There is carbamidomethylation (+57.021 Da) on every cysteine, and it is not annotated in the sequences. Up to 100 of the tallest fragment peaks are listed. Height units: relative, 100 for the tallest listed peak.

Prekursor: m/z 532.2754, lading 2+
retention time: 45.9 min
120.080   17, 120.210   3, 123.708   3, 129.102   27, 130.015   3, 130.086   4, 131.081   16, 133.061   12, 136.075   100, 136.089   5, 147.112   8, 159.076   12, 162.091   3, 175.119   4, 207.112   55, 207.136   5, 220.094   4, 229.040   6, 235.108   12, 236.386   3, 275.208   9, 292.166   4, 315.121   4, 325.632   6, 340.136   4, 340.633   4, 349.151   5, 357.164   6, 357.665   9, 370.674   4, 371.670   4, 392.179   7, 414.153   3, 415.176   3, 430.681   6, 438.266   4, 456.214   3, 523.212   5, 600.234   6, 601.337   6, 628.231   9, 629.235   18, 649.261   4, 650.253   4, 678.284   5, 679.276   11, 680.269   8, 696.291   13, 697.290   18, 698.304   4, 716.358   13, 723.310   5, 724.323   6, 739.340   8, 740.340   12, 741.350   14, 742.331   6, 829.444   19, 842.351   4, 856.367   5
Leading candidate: SFIDYYKK - 99%
Modified residues: none; Error: -2.2 ppm; Intensity explained: 48%; Cleavages seen: 6 of 7; Precursor neutral mass: 1062.536 Da; Cleavage: one end was not made by the enzyme
Matched peaks: 120.080 is imm(F), 129.102 is y1-H2O, 130.086 is y1-NH3, 136.075 is imm(Y), 147.112 is y1, 207.112 is a2, 235.108 is b2, 275.208 is y2, 292.166 is internal YK, 392.179 is internal IDY, 438.266 is y3, 601.337 is y4, 716.358 is y5, 829.444 is y6

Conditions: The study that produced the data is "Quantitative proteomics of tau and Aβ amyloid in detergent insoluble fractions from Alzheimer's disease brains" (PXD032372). The specimen is from Homo sapiens. The sample: material: frontal cortex; clinical group: Alzheimer's disease. Proteolysis was carried out with trypsin. Data were collected with HCD fragmentation on Orbitrap Eclipse.